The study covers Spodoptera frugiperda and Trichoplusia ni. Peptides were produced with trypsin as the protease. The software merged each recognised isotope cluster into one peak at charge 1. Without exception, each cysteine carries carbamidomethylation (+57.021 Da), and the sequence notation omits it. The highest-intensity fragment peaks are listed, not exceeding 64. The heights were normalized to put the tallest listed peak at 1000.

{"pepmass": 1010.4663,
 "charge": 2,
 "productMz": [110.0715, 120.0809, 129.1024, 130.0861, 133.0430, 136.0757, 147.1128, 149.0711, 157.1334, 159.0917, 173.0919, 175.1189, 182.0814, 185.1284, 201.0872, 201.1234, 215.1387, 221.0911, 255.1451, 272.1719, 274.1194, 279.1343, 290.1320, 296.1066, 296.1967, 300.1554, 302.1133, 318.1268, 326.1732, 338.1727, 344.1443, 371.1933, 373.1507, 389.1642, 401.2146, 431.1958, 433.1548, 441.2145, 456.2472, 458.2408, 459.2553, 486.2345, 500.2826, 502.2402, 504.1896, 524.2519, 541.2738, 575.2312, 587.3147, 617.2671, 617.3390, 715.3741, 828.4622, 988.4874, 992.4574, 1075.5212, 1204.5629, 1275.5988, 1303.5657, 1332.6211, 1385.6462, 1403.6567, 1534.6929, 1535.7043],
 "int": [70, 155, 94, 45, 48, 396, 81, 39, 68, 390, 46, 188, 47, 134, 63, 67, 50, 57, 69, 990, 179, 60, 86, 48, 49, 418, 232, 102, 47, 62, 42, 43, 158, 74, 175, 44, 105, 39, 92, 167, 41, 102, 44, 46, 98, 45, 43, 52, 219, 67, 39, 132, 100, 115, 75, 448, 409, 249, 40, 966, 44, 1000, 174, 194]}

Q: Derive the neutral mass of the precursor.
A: From (m/z − 1.00728) × 2 we get 2018.918 Da.

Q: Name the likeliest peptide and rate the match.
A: {"LADWMAGAESCLQSVEPR": "99%"}

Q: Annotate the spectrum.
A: immonium C(cam) = 133.0430, a2 = 157.1334, immonium W = 159.0917, int. AE-CO = 173.0919, y1 = 175.1189, b2 = 185.1284, int. AE = 201.0872, y2-NH3 = 255.1451, y2 = 272.1719, int. CL = 274.1194, int. WM-CO = 290.1320, b3 = 300.1554, int. DW = 302.1133, int. WM = 318.1268, int. VEP = 326.1732, int. ADW = 373.1507, int. WMA = 389.1642, y3 = 401.2146, int. DWM = 433.1548, a4 = 458.2408, b4 = 486.2345, y4 = 500.2826, int. ADWM = 504.1896, y5 = 587.3147, y6 = 715.3741, y7 = 828.4622, y8 = 988.4874, y9 = 1075.5212, y10 = 1204.5629, y11 = 1275.5988, y12 = 1332.6211, y13-H2O = 1385.6462, y13 = 1403.6567, y14 = 1534.6929, y14 isotope = 1535.7043

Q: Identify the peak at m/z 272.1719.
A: m/z 272.1719 corresponds to y2, i.e. the last 2 residues (PR), charge 1+.

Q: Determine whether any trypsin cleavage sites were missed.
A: No.

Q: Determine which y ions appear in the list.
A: y1, y2, y3, y4, y5, y6, y7, y8, y9, y10, y11, y12, y13 and y14.

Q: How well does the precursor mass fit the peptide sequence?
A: Theoretical m/z = 1010.4668, thus error = -0.5 ppm.